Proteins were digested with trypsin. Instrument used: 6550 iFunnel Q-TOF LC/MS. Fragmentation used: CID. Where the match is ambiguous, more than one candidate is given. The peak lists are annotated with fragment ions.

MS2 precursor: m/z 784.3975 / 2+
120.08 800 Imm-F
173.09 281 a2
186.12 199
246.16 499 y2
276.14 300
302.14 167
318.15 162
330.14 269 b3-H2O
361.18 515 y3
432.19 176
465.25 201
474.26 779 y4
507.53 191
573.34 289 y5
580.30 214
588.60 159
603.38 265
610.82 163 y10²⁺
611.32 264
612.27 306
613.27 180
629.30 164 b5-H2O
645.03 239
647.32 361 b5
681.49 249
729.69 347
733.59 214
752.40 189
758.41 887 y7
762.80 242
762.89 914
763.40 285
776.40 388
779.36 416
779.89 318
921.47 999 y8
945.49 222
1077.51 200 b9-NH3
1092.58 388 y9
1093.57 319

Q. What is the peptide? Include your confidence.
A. EAFQK[Carbamyl]YGQVIDAR
ID confidence: good, 90%
Alternatives: none close

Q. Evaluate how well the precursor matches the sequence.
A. The m/z calculates to 784.3968, so the error is +0.9 ppm.

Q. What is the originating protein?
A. Glycine-rich RNA-binding protein 2 (L484_007114, W9RRE1, Morus notabilis), residues 61 to 73.